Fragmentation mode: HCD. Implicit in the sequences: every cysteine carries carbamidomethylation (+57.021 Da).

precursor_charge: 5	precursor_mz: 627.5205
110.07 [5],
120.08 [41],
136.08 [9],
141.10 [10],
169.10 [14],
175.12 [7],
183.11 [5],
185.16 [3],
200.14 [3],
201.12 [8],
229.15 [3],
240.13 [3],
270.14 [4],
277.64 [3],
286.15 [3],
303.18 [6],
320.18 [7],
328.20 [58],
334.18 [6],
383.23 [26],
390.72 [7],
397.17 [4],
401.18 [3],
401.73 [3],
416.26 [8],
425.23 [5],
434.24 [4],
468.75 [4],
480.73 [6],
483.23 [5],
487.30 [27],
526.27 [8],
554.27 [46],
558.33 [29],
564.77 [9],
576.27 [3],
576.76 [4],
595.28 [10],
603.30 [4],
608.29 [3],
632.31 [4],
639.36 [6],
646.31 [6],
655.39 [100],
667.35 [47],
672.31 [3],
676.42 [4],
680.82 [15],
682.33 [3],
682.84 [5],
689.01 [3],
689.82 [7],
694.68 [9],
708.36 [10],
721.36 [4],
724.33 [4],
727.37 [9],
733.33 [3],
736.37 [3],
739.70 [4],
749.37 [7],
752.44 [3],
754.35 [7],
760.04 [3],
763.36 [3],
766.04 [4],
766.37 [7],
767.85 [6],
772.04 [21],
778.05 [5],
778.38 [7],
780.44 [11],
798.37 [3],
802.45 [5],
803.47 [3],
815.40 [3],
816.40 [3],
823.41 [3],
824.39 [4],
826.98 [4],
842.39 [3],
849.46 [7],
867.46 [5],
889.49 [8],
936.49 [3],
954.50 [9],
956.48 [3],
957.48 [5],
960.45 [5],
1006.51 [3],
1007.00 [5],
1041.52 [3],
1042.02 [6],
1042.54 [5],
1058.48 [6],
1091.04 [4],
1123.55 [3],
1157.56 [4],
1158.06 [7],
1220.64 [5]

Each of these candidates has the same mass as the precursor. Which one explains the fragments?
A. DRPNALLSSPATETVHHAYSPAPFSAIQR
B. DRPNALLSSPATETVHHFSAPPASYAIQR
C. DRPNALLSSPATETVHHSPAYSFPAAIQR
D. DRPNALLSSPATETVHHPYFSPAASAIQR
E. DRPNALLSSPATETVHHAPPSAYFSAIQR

Answer: C
Matched b and y ions by option: 19 for A, 18 for B, 28 for C, 18 for D and 19 for E.

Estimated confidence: very strong
Peak annotations: 175.12 = y1, 303.18 = y2, 416.26 = y3, 487.30 = y4, 558.33 = y5, 655.39 = y6, 328.20 = y6^2, 802.45 = y7, 401.73 = y7^2, 889.49 = y8, 1220.64 = y11, 1006.51 = y18^2, 1042.02 = y19^2, 483.23 = b4, 554.27 = b5, 277.64 = b5^2, 667.35 = b6, 334.18 = b6^2, 780.44 = b7, 390.72 = b7^2, 867.46 = b8, 434.24 = b8^2, 954.50 = b9, 727.37 = b14^2, 957.48 = b18^2, 1041.52 = b20^2, 694.68 = b20^3, 778.05 = b22^3, 849.46 = b8-H2O, 425.23 = b8-H2O^2, 936.49 = b9-H2O, 468.75 = b9-H2O^2, 1157.56 = b22-H2O^2, 1158.06 = b22-NH3^2, 526.27 = a5, 639.36 = a6, 752.44 = a7, 141.10 = int(PA-CO), 169.10 = int(PA), 183.11 = int(LS-H2O), 201.12 = int(LS), 240.13 = int(PAA), 270.14 = int(PAT), 110.07 = Imm-H, 120.08 = Imm-F, 136.08 = Imm-Y, 778.38 = b22^3 iso1, 1007.00 = y18^2 iso1